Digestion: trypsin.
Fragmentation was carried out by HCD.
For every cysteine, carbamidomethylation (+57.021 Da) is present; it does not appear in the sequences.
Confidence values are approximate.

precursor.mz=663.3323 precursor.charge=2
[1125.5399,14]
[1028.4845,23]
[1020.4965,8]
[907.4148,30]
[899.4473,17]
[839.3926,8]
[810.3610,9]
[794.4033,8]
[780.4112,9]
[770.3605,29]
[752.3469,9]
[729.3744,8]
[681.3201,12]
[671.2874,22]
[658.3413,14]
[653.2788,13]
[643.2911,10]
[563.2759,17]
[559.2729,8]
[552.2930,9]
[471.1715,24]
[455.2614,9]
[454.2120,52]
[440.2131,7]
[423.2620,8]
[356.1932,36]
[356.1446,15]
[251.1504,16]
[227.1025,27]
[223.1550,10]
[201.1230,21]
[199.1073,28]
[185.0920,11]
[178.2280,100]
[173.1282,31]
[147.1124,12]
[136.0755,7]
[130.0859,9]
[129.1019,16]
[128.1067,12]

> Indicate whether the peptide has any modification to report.
No, none to report.

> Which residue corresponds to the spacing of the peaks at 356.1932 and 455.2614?
Observed difference: 99.0682. Matching residue: valine (V). Residue mass: 99.0684.

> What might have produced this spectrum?
VTPEEDSLVHIS
How sure: 99%

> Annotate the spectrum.
173.1282 a2; 201.1230 b2; 356.1446 int PEE; 356.1932 y3; 455.2614 y4; 471.1715 int PEED; 563.2759 y10++; 643.2911 a6; 653.2788 b6-H2O; 671.2874 b6; 899.4473 y8; 1028.4845 y9; 1125.5399 y10

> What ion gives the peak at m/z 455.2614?
m/z 455.2614, ion y4, the last 4 residues (VHIS), charge 1+.

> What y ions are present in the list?
y3, y4, y8, y9 and y10.